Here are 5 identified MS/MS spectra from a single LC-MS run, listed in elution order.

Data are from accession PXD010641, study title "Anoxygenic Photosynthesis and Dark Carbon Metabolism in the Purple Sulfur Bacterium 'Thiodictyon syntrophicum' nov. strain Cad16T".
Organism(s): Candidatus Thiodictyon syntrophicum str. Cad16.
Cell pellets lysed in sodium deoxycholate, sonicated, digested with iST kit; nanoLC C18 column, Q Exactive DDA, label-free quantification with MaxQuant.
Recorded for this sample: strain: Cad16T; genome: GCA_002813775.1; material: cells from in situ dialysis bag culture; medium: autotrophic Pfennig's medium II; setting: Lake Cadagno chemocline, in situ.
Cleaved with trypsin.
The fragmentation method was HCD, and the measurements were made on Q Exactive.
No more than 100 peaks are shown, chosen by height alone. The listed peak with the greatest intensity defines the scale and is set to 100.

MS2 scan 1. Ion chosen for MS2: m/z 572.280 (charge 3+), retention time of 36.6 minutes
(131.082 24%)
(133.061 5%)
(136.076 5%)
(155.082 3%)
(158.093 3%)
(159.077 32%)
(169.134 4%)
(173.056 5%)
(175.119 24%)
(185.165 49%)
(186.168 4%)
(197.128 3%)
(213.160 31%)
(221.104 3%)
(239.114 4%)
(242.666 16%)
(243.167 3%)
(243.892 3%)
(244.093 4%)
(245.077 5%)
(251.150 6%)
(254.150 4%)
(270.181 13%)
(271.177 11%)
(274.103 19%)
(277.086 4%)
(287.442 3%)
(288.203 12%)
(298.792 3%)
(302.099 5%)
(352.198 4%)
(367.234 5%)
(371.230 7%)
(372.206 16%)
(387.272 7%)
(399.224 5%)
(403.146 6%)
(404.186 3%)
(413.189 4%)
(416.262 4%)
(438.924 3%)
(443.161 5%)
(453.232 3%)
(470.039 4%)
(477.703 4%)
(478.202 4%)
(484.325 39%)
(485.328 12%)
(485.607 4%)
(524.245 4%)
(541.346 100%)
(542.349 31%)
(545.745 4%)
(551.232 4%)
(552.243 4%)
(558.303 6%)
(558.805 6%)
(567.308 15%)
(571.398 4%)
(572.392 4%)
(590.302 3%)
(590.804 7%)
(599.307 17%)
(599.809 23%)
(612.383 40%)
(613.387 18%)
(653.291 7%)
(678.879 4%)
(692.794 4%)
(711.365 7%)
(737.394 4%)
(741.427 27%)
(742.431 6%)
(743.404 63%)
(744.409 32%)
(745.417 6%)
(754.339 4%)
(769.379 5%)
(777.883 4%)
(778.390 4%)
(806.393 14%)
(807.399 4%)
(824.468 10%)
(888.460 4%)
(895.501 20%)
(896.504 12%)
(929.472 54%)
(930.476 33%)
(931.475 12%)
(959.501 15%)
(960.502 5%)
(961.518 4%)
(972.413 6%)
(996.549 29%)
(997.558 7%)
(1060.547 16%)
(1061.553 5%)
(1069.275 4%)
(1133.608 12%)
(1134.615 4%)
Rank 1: TGDEIHTAM(+15.99)EAGPVLR picked at isotope +2 - 90%
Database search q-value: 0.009
Protein: Malate synthase G (glcB, A0A2K8U9G9)
Neutral mass: 1713.818 Da (M+2 peak)
Assigned peaks: 175.119 is y1+ | 288.203 is y2+ | 387.272 is y3+ | 484.325 is y4+ | 242.666 is y4++ | 541.346 is y5+ | 271.177 is y5++ | 612.383 is y6+ | 741.427 is y7+ | 888.460 is y8+ | 959.501 is y9+ | 1060.547 is y10+ | 599.307 is y11++ | 777.883 is y14++ | 806.393 is y15++ | 159.077 is b2+ | 274.103 is b3+ | 403.146 is b4+ | 653.291 is b6+ | 754.339 is b7+ | 413.189 is b8++ | 972.413 is b9+ | 551.232 is b10++ | 158.093 is y1-NH3+ | 824.468 is y8-CH4SO+ | 895.501 is y9-CH4SO+ | 996.549 is y10-CH4SO+ | 1133.608 is y11-CH4SO+ | 567.308 is y11-CH4SO++ | 590.302 is y11-H2O++ | 711.365 is y13-H2O++ | 404.186 is b8-H2O++ | 477.703 is b9-H2O++ | 131.082 is a2+ | 155.082 is int(GP) | 169.134 is int(PV-CO) | 173.056 is int(GD) | 185.165 is int(VL-CO) | 197.128 is int(PV) | 213.160 is int(VL) | 221.104 is int(HT-H2O) | 239.114 is int(HT) | 245.077 is int(DE) | 251.150 is int(IH) | 254.150 is int(GPV) | 277.086 is int(M(+15.99)E) | 302.099 is int(GDE) | 352.198 is int(IHT) | 367.234 is int(GPVL) | 186.168 is int(VL-CO) isotope | 243.167 is y4++ isotope | 478.202 is b9-H2O++ isotope | 485.328 is y4+ isotope | 542.349 is y5+ isotope | 590.804 is y11-H2O++ isotope | 599.809 is y11++ isotope | 613.387 is y6+ isotope | 742.431 is y7+ isotope | 778.390 is y14++ isotope | 896.504 is y9-CH4SO+ isotope | 960.502 is y9+ isotope | 997.558 is y10-CH4SO+ isotope | 1061.553 is y10+ isotope | 1134.615 is y11-CH4SO+ isotope

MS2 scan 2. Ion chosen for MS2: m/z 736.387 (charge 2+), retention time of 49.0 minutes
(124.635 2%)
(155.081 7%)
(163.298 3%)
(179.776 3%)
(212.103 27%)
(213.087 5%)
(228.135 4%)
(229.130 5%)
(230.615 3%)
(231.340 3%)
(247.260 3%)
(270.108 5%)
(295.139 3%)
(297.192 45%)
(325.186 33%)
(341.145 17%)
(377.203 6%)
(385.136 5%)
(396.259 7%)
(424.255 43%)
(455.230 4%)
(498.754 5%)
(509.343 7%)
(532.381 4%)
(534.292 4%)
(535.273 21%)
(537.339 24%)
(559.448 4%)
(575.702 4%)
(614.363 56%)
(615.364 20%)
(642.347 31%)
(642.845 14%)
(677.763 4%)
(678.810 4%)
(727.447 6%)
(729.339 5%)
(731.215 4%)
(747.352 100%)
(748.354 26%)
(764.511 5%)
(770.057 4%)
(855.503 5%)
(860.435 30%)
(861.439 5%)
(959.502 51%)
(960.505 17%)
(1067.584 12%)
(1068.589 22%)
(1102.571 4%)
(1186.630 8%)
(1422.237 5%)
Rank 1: TSPGGIVIPDSATEK - 99%
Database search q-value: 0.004
Protein: Co-chaperonin GroES (groES, A0A2K8UEV6)
Neutral mass: 1470.759 Da
Assigned peaks: 377.203 is y3+ | 535.273 is y5+ | 747.352 is y7+ | 860.435 is y8+ | 959.502 is y9+ | 1186.630 is y12+ | 642.347 is y13++ | 729.339 is y7-H2O+ | 212.103 is int(PGG) | 228.135 is int(GGI) | 325.186 is int(PGGI) | 424.255 is int(PGGIV) | 537.339 is int(PGGIVI) | 642.845 is y13++ isotope | 748.354 is y7+ isotope | 861.439 is y8+ isotope | 960.505 is y9+ isotope

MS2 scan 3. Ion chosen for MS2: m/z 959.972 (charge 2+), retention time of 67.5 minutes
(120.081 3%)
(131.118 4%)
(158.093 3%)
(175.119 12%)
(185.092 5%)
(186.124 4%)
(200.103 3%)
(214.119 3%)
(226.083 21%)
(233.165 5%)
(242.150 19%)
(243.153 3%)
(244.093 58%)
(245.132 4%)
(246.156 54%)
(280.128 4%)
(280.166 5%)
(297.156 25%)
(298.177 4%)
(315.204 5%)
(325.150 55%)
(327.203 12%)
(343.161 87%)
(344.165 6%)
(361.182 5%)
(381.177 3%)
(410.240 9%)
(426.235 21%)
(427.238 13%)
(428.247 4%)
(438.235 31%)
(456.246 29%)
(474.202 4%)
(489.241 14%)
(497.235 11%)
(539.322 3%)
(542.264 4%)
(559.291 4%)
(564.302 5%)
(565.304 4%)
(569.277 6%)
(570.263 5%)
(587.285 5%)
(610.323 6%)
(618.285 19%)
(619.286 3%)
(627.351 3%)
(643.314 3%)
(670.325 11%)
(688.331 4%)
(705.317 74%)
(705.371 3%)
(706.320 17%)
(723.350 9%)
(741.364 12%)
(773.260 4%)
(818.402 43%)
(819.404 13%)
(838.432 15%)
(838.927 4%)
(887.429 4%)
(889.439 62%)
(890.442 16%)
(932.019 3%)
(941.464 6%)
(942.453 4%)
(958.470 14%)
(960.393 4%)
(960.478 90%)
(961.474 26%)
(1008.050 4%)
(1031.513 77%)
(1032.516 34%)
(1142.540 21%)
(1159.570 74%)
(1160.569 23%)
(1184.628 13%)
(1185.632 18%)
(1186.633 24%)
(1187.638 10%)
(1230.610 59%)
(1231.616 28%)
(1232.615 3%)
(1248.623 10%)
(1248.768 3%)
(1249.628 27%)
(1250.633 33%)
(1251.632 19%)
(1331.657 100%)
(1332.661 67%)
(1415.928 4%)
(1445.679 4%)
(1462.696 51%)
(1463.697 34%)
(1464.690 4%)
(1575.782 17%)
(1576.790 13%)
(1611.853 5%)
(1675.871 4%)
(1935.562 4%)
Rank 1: ENVLMTAQAAALSEQDAR picked at isotope +1 - 99%
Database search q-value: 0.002
Protein: Cytochrome c4 (THSYN_17090, A0A2K8UAQ7)
Neutral mass: 1917.929 Da (M+1 peak)
Assigned peaks: 175.119 is y1+ | 246.156 is y2+ | 361.182 is y3+ | 489.241 is y4+ | 618.285 is y5+ | 705.317 is y6+ | 818.402 is y7+ | 889.439 is y8+ | 1031.513 is y10+ | 1159.570 is y11+ | 1230.610 is y12+ | 1331.657 is y13+ | 1462.696 is y14+ | 1575.782 is y15+ | 244.093 is b2+ | 343.161 is b3+ | 456.246 is b4+ | 587.285 is b5+ | 688.331 is b6+ | 887.429 is b8+ | 158.093 is y1-NH3+ | 1142.540 is y11-NH3+ | 1445.679 is y14-NH3+ | 226.083 is b2-H2O+ | 325.150 is b3-H2O+ | 438.235 is b4-H2O+ | 569.277 is b5-H2O+ | 570.263 is b5-NH3+ | 670.325 is b6-H2O+ | 741.364 is b7-H2O+ | 559.291 is a5+ | 186.124 is int(NV-CO) | 200.103 is int(AQ) | 214.119 is int(NV) | 245.132 is int(LM) | 327.203 is int(NVL) | 344.165 is b3+ isotope | 619.286 is y5+ isotope | 706.320 is y6+ isotope | 819.404 is y7+ isotope | 890.442 is y8+ isotope | 1032.516 is y10+ isotope | 1160.569 is y11+ isotope | 1231.616 is y12+ isotope | 1232.615 is y12+ 2nd isotope | 1332.661 is y13+ isotope | 1463.697 is y14+ isotope | 1464.690 is y14+ 2nd isotope | 1576.790 is y15+ isotope

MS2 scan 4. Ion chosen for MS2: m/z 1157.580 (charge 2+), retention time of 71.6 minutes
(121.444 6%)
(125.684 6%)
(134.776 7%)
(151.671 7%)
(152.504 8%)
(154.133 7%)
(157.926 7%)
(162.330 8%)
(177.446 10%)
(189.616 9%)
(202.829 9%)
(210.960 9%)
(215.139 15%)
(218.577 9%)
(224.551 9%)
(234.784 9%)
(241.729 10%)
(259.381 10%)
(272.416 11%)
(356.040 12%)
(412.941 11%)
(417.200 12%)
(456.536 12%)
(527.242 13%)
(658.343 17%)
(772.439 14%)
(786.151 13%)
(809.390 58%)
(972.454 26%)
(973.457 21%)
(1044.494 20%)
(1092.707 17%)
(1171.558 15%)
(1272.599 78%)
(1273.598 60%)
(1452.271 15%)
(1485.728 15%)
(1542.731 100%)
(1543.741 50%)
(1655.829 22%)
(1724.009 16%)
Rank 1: LTSDLQIGNVTQAYYNNATAR picked at isotope +1 - 90%
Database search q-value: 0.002
Protein: Porin domain-containing protein (THSYN_28225, A0A2K8UHC5)
Neutral mass: 2313.145 Da (M+1 peak)
Assigned peaks: 809.390 is y7+ | 972.454 is y8+ | 1171.558 is y10+ | 1272.599 is y11+ | 1485.728 is y13+ | 1542.731 is y14+ | 1655.829 is y15+ | 215.139 is b2+ | 417.200 is b4+ | 658.343 is b6+ | 973.457 is y8+ isotope | 1273.598 is y11+ isotope | 1543.741 is y14+ isotope

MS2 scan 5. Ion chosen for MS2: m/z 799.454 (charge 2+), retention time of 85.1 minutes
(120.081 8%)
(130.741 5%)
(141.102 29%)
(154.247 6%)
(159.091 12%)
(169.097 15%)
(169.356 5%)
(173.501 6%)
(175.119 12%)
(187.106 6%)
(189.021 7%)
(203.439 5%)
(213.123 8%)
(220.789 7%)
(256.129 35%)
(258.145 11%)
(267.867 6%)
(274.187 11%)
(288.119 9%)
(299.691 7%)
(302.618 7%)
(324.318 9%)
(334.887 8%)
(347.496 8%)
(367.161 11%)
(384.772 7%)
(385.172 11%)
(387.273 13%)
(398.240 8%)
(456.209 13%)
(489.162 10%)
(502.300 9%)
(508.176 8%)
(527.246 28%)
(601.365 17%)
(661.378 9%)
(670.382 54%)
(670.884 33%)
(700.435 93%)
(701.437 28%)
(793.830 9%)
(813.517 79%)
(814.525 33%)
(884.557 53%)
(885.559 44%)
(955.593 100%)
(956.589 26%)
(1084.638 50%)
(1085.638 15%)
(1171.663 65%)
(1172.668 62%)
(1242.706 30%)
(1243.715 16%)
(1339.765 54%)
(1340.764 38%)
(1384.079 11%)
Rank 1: SGLPASEAAIVVDIVR picked at isotope +1 - 99%
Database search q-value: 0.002
Protein: Gas vesicle protein GvpN (THSYN_11815, A0A2K8U7P9)
Neutral mass: 1596.893 Da (M+1 peak)
Assigned peaks: 175.119 is y1+ | 274.187 is y2+ | 387.273 is y3+ | 502.300 is y4+ | 601.365 is y5+ | 700.435 is y6+ | 813.517 is y7+ | 884.557 is y8+ | 955.593 is y9+ | 1084.638 is y10+ | 1171.663 is y11+ | 1242.706 is y12+ | 1339.765 is y13+ | 670.382 is y13++ | 258.145 is b3+ | 661.378 is y13-H2O++ | 141.102 is int(PA-CO) | 169.097 is int(PA) | 256.129 is int(PAS) | 288.119 is int(ASE) | 385.172 is int(PASE) | 456.209 is int(PASEA) | 527.246 is int(PASEAA) | 670.884 is y13++ isotope | 701.437 is y6+ isotope | 814.525 is y7+ isotope | 885.559 is y8+ isotope | 956.589 is y9+ isotope | 1085.638 is y10+ isotope | 1172.668 is y11+ isotope | 1243.715 is y12+ isotope | 1340.764 is y13+ isotope